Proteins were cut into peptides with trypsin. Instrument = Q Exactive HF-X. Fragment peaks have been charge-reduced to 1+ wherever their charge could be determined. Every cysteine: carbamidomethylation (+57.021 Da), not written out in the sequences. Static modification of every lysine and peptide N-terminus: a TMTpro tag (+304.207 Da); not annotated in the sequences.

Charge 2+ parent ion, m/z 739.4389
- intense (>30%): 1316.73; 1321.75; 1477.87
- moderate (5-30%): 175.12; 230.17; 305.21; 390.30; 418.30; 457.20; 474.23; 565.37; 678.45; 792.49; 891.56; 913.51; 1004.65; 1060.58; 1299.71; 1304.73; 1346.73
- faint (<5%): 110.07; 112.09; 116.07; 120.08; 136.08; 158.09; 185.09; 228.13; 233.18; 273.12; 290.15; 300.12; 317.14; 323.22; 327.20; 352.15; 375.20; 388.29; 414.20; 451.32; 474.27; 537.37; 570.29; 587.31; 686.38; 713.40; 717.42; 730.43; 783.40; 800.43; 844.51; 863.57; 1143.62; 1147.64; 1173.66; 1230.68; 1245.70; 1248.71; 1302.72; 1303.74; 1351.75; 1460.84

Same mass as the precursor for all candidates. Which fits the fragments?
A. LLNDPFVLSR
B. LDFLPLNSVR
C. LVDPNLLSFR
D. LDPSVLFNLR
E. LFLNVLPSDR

E; LFLNVLPSDR.

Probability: 0.99
Interpreted peaks: 175.12 -> y(1), 290.15 -> y(2), 474.23 -> y(4), 587.31 -> y(5), 686.38 -> y(6), 800.43 -> y(7), 913.51 -> y(8), 1060.58 -> y(9), 418.30 -> b(1), 565.37 -> b(2), 678.45 -> b(3), 792.49 -> b(4), 891.56 -> b(5), 1004.65 -> b(6), 158.09 -> y(1)-NH3, 273.12 -> y(2)-NH3, 457.20 -> y(4)-NH3, 570.29 -> y(5)-NH3, 783.40 -> y(7)-NH3, 390.30 -> a(1), 537.37 -> a(2), 863.57 -> a(5), 730.43 -> precursor-H2O 2+, 1477.87 -> precursor, 300.12 -> PSD internal, 327.20 -> LNV internal, 375.20 -> FLN internal, 474.27 -> FLNV internal, 112.09 -> imm R-NH3, 120.08 -> imm F, 305.21 -> tag ion